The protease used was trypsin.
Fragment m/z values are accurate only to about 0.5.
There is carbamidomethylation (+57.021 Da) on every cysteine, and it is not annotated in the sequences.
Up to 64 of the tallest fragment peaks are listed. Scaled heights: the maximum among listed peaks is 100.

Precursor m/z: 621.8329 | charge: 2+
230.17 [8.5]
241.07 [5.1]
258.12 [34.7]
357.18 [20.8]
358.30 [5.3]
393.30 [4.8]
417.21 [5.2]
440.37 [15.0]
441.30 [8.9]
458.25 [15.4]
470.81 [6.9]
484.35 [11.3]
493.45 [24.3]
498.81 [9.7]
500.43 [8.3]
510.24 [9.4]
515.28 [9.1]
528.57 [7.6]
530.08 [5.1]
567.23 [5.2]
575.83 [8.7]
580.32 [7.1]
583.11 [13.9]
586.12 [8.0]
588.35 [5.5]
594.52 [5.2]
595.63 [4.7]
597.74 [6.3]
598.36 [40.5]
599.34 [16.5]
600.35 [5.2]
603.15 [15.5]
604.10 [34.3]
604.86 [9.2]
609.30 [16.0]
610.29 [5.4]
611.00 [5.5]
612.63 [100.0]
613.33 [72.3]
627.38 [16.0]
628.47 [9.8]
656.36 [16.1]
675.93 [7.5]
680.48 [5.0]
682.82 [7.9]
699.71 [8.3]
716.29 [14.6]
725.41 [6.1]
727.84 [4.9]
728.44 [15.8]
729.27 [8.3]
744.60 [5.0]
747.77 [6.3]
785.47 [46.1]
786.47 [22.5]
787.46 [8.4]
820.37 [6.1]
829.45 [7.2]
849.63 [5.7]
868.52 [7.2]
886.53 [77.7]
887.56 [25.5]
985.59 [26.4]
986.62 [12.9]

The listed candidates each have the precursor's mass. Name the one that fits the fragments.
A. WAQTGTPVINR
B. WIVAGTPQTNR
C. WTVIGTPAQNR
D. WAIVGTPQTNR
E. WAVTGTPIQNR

E = WAVTGTPIQNR. In terms of matched b and y ions, the counts are 6 for A, 5 for B, 3 for C, 8 for D and 14 for E.

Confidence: high, 99%
Fragment matches: {"a2+": 230.17, "b2+": 258.12, "b3+": 357.18, "b3+ 13C": 358.30, "y7++": 393.30, "y3+": 417.21, "b4-H2O+": 440.37, "b4+": 458.25, "y9++": 493.45, "b5+": 515.28, "a6+": 588.35, "b6-H2O+": 598.36, "b6-H2O+ 13C": 599.34, "precursor-H2O++": 612.63, "y5+": 627.38, "y6+": 728.44, "y6+ 13C": 729.27, "y7+": 785.47, "y7+ 13C": 786.47, "y8-H2O+": 868.52, "y8+": 886.53, "y8+ 13C": 887.56, "y9+": 985.59, "y9+ 13C": 986.62}